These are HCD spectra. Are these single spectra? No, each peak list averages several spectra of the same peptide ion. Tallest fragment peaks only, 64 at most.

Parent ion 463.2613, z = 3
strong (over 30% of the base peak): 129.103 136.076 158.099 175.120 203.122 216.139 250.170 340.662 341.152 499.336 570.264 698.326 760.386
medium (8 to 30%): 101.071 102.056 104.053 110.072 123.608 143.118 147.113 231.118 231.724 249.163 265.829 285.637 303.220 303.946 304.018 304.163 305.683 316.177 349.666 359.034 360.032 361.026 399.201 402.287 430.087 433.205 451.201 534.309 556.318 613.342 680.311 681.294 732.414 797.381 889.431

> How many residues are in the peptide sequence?
It has 11 residues.

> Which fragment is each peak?
y(1) at 175.12, y(2) at 303.22, y(3) at 402.29, y(4) at 499.34, y(4)++ at 250.17, y(9)++ at 556.32, b(4) at 534.31, b(5)++ at 316.18, b(6) at 760.39, b(7) at 889.43, y(5)-H2O++ at 305.68, b(5)-H2O at 613.34, a(2) at 249.16, a(6) at 732.41, imm(E) at 102.06, imm(Y) at 136.08

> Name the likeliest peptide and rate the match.
1. YLRTPEEPVKR | 99%

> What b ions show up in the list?
b4, b5, b6 and b7.

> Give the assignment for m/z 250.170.
m/z 250.170 is assigned as y(4)++, that is, the last 4 residues (PVKR), charge 2+.

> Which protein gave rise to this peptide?
ECA polysaccharide chain length modulation protein (wzzE, P0AG00), residues 307 to 317.